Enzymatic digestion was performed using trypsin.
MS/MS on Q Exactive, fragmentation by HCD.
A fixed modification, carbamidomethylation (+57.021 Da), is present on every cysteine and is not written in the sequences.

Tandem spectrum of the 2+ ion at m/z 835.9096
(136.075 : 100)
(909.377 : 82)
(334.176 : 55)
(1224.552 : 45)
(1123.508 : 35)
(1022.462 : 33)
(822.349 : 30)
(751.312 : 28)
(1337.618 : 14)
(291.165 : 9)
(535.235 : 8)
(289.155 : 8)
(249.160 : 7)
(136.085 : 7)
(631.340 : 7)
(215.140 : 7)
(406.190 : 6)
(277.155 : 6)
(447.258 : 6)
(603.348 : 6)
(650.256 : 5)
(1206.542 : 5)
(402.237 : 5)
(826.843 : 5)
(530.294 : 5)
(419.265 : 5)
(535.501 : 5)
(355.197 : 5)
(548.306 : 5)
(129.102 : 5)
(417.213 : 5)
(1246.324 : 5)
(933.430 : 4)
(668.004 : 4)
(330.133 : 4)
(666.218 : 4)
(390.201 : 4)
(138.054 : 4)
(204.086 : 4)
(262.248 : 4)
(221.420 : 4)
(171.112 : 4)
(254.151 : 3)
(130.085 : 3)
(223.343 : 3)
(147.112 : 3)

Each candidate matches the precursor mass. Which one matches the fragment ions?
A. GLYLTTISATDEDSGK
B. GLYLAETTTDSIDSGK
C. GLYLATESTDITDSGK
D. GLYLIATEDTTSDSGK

A. Matched fragment ions of the b and y series: 15 for A, 8 for B, 8 for C and 8 for D.

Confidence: 99%
Peak labels: 129.10 -> y1-H2O, 130.09 -> y1-NH3, 136.08 -> immonium Y, 147.11 -> y1, 171.11 -> b2, 215.14 -> int(LT), 249.16 -> int(LY-CO), 277.16 -> int(LY), 291.17 -> y3, 334.18 -> b3, 406.19 -> y4, 419.27 -> a4, 447.26 -> b4, 530.29 -> b5-H2O, 535.24 -> y5, 548.31 -> b5, 631.34 -> b6-H2O, 650.26 -> y6, 751.31 -> y7, 822.35 -> y8, 909.38 -> y9, 1022.46 -> y10, 1123.51 -> y11, 1206.54 -> y12-H2O, 1224.55 -> y12